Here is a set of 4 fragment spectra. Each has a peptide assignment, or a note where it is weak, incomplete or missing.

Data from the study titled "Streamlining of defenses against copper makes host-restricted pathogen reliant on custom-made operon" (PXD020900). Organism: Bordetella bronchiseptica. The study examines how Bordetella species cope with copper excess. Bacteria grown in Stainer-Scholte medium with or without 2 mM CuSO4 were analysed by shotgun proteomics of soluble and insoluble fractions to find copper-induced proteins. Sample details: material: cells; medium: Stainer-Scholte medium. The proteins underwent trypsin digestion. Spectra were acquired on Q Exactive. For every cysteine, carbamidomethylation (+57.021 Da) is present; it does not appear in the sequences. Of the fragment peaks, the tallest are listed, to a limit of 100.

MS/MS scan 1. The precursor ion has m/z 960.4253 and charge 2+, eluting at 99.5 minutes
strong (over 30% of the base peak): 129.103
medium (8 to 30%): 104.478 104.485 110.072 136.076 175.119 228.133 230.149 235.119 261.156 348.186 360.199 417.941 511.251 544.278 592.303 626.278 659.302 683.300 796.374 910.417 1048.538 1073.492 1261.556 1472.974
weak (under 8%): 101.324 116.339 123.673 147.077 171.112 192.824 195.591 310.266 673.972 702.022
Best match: TKGEGADGMYNLGDYSNK (firm)
Cleavages seen: 11 of 17 | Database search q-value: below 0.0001
Labelled peaks: {"129.10": "y1-H2O", "136.08": "imm(Y)", "230.15": "b2", "261.16": "y2", "348.19": "y3", "511.25": "y4", "544.28": "b6", "626.28": "y5", "659.30": "b7", "683.30": "y6", "796.37": "y7", "910.42": "y8", "1073.49": "y9", "1261.56": "y11"}

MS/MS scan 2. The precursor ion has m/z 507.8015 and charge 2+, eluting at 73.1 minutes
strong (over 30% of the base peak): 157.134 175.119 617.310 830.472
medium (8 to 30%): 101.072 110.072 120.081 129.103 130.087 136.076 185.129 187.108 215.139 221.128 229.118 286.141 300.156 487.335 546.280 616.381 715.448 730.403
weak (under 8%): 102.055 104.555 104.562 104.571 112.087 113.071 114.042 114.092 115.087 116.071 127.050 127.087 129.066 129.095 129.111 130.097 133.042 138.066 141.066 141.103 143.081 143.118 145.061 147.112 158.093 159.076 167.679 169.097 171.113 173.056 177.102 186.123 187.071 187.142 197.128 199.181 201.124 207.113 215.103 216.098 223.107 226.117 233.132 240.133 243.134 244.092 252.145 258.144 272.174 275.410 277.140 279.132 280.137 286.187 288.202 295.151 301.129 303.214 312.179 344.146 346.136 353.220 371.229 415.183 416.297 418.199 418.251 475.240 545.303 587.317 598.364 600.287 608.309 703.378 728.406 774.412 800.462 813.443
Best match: AIDVEAIKR (firm)
Cleavages seen: 7 of 8 | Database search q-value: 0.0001
Labelled peaks: {"102.06": "imm(E)", "112.09": "imm(R-NH3)", "157.13": "a2", "158.09": "y1-NH3", "175.12": "y1", "185.13": "b2", "187.11": "int. DV-CO", "201.12": "int. ID-CO", "215.10": "int. DV", "229.12": "int. ID", "286.19": "y2-NH3", "300.16": "b3", "303.21": "y2", "344.15": "int. DVE", "415.18": "int. DVEA", "416.30": "y3", "487.34": "y4", "598.36": "y5-H2O", "616.38": "y5", "715.45": "y6", "813.44": "y7-NH3", "830.47": "y7"}
Probable second peptide in the scan: GDLIAAYHR, 2+, precursor 508.27. Ions: b2 173.06, b3 286.14, y2 312.18, y3 475.24, y4 546.28, y6 730.40

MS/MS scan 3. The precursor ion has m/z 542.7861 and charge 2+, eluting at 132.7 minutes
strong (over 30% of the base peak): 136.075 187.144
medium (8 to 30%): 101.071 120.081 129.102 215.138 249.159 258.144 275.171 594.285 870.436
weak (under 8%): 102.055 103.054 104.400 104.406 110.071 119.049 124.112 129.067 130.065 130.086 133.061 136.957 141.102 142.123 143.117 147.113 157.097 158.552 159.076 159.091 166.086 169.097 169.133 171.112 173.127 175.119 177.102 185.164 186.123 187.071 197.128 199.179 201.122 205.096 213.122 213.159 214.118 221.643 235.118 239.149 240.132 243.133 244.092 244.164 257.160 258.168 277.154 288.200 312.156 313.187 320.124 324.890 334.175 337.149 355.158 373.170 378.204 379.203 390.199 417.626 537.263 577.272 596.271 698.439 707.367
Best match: TIYLGFDQK (tentative) / TIYIGFDQK (tentative)
Labelled peaks, assuming the first: {"101.07": "imm(Q)", "120.08": "imm(F)", "129.10": "y1-H2O", "130.09": "y1-NH3", "136.08": "imm(Y)", "143.12": "int. LG-CO", "147.11": "y1", "171.11": "int. LG", "177.10": "int. GF-CO", "187.14": "a2", "197.13": "b2-H2O", "205.10": "int. GF", "215.14": "b2", "244.09": "int. DQ", "249.16": "int. IY-CO", "257.16": "y2-H2O", "258.14": "y2-NH3", "275.17": "y2", "277.15": "int. IY", "320.12": "int. GFD", "334.18": "int. YLG", "373.17": "y3-NH3", "378.20": "b3", "390.20": "y3", "537.26": "y4", "577.27": "y5-NH3", "594.29": "y5", "707.37": "y6", "870.44": "y7"}

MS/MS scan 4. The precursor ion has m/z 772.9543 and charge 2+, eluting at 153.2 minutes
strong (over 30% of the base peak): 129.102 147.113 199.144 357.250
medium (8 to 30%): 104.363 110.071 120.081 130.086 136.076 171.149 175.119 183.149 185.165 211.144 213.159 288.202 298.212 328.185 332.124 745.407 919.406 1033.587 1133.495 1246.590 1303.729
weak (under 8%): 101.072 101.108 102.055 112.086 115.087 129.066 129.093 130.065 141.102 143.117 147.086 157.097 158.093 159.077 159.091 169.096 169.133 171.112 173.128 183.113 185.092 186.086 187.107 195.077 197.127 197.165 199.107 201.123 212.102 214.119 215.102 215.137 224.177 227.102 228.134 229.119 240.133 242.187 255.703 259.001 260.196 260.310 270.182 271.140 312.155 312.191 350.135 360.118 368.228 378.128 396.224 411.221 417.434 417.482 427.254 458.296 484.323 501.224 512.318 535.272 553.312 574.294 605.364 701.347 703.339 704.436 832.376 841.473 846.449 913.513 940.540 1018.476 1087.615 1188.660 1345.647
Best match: KIGNVTEVVFTPIK (firm)
Cleavages seen: 8 of 13 | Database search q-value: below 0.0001
Labelled peaks: {"101.11": "a1", "102.06": "imm(E)", "120.08": "imm(F)", "129.10": "y1-H2O", "130.09": "y1-NH3", "147.11": "y1", "224.18": "b2-H2O", "242.19": "b2", "260.20": "y2", "271.14": "int. GNV", "312.19": "int. TPI", "328.19": "int. EVV", "357.25": "y3", "396.22": "b4-NH3", "458.30": "y4", "484.32": "a5", "512.32": "b5", "605.36": "y5", "704.44": "y6", "841.47": "b8", "940.54": "b9", "1033.59": "y9", "1087.62": "b10", "1188.66": "b11", "1303.73": "y12"}